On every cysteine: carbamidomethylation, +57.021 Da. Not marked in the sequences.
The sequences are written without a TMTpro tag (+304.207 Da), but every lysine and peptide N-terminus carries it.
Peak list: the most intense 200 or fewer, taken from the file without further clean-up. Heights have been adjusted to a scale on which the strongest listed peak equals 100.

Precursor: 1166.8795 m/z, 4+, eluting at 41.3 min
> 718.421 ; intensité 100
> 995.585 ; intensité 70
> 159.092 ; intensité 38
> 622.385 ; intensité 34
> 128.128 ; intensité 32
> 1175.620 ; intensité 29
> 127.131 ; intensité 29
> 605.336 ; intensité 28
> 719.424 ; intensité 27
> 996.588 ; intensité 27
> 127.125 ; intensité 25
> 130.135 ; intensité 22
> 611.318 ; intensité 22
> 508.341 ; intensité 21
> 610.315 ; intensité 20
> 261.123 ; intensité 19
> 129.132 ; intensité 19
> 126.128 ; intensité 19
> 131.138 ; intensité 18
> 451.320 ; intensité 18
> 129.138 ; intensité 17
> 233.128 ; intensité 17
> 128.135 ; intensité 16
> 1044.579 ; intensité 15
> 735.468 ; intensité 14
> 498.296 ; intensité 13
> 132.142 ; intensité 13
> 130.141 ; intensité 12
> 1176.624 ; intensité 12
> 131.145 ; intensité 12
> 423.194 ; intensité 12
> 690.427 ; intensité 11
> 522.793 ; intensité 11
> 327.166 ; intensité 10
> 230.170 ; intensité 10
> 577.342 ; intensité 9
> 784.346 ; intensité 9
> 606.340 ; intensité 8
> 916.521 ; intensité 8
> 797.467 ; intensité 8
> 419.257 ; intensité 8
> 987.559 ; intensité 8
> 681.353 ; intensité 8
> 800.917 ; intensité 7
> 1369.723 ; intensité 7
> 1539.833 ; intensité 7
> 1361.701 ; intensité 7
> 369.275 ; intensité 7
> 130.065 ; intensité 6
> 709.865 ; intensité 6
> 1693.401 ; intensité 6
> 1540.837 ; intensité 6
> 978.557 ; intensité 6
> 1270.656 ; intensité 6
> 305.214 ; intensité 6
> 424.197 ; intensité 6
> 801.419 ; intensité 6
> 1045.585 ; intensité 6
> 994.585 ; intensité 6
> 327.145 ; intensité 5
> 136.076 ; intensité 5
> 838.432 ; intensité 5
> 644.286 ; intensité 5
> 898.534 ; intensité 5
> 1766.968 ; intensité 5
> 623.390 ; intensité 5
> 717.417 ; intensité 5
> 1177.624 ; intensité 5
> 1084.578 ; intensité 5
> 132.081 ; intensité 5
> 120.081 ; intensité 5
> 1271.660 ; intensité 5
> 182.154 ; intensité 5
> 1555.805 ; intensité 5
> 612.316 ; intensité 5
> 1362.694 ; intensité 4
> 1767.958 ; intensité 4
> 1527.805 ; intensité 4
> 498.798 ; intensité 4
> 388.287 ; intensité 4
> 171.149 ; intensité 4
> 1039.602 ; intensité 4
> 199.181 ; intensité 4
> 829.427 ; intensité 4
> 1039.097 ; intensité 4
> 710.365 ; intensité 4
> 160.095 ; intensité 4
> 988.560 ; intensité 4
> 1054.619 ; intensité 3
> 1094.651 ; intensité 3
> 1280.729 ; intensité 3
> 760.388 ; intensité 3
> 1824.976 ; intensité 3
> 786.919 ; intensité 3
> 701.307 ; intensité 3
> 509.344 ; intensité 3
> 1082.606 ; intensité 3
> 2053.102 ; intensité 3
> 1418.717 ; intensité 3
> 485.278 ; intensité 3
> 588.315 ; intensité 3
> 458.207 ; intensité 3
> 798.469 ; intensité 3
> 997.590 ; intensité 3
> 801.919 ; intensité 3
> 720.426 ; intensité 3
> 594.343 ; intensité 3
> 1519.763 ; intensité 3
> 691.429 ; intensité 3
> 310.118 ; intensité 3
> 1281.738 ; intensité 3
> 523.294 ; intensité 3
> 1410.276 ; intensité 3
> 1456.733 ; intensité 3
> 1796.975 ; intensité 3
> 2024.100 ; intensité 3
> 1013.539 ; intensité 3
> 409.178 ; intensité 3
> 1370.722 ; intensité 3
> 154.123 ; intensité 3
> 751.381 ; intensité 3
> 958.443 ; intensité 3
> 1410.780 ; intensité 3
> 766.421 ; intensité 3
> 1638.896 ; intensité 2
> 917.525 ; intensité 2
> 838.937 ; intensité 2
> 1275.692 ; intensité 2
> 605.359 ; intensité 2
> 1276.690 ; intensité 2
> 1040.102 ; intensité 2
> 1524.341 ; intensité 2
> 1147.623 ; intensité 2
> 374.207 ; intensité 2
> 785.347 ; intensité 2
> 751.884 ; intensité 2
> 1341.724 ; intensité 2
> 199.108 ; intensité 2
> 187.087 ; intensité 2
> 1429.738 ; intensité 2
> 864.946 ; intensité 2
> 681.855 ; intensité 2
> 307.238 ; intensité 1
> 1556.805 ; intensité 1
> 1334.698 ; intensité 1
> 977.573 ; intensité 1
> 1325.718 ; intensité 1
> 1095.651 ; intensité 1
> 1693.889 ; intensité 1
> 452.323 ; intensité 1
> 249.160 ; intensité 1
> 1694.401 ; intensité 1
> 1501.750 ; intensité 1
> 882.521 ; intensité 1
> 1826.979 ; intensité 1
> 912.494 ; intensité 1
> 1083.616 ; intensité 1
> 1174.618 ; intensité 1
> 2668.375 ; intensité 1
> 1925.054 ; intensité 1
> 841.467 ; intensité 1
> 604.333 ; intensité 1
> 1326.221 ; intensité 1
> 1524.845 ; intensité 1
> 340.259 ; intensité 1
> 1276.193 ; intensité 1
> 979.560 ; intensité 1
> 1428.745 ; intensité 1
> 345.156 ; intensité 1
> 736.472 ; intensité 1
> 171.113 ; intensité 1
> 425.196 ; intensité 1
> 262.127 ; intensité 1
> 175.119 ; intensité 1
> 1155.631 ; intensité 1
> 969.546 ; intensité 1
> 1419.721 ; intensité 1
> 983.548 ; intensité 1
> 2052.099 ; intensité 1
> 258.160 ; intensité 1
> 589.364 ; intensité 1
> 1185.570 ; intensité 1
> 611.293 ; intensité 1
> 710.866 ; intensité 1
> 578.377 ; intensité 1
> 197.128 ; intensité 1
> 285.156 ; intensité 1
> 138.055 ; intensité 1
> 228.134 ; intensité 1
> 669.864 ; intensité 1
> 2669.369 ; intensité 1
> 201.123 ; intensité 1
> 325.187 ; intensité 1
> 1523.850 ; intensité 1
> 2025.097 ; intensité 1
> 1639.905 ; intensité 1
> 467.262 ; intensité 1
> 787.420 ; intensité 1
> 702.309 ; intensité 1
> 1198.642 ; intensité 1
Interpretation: NWIPTAGMWGTVGAVGLVWATDWRLILDWVPYINGK (0.99)
Modifications: only the fixed ones
Intensity explained: 72%
Backbone bonds with an ion: 22 of 35
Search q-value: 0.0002
From protein: Cytochrome b-c1 complex subunit 10 (Uqcr11, Q9CPX8)
Species: Mus musculus
Neutral mass: 4663.489 Da
Order not shown by the fragments: P4-T5, G13-V15, G16-V18, W19-D22, W23-D28
What each peak is: b3 (718.42); y6 (995.59); Imm-W (159.09); y3 (622.39); reporter (128.13); b8 (1175.62); reporter (127.13); b2 (605.34); b3 iso1 (719.42); y6 iso1 (996.59); reporter (127.13); reporter (130.14); y2 (508.34); internal PY (261.12); reporter (129.13); reporter (126.13); reporter (131.14); y1 (451.32); reporter (129.14); internal PY-CO (233.13); reporter (128.14); b7 (1044.58); y4 (735.47); y6²⁺ (498.30); reporter (132.14); reporter (130.14); b8 iso1 (1176.62); reporter (131.15); a3 (690.43); internal PTAG (327.17); a2 (577.34); b2 iso1 (606.34); b5 (916.52); b4-H2O (797.47); b1 (419.26); b6 (987.56); b9 (1361.70); y6-NH3 (978.56); tag ion (305.21); b7 iso1 (1045.59); internal WGT-H2O (327.15); Imm-Y (136.08); internal PTAGMW (644.29); y5 (898.53); y3 iso1 (623.39); b8 iso2 (1177.62); b9 iso1 (1362.69); y6²⁺ iso1 (498.80); y14²⁺ iso1 (1039.60); y14²⁺ (1039.10); Imm-W iso1 (160.10); b6 iso1 (988.56); y7 (1094.65); y8 (1280.73); y2 iso1 (509.34); b10 (1418.72); b2-NH3 (588.32); internal PTAGM (458.21); b4-H2O iso1 (798.47); y6 iso2 (997.59); b3 iso2 (720.43); b11 (1519.76); a3 iso1 (691.43); y8 iso1 (1281.74); y21²⁺ (1410.28); y21²⁺ iso1 (1410.78); b5 iso1 (917.53); y18²⁺ (1275.69); y3-NH3 (605.36); y18²⁺ iso2 (1276.69); y14²⁺ iso2 (1040.10); y24²⁺ iso1 (1524.34); a8 (1147.62); internal PYI (374.21); internal PT (199.11); y7 iso1 (1095.65); y1 iso1 (452.32); b11-H2O (1501.75); y24²⁺ iso2 (1524.85); internal LIL (340.26); y18²⁺ iso1 (1276.19); y6-NH3 iso1 (979.56); internal WGT (345.16); y4 iso1 (736.47); internal AV (171.11); internal PY iso1 (262.13); b6-H2O (969.55); b10 iso1 (1419.72); internal VP (197.13); internal ING (285.16); internal IN (228.13); internal TV (201.12); y24²⁺ (1523.85)

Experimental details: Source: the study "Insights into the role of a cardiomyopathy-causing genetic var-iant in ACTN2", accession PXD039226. The sample derives from Mus musculus. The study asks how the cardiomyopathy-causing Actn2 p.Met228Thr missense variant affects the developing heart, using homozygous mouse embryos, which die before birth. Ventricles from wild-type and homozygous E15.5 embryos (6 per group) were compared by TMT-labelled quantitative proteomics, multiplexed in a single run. Enzymatic digestion was performed using trypsin. The instrument was Q Exactive HF.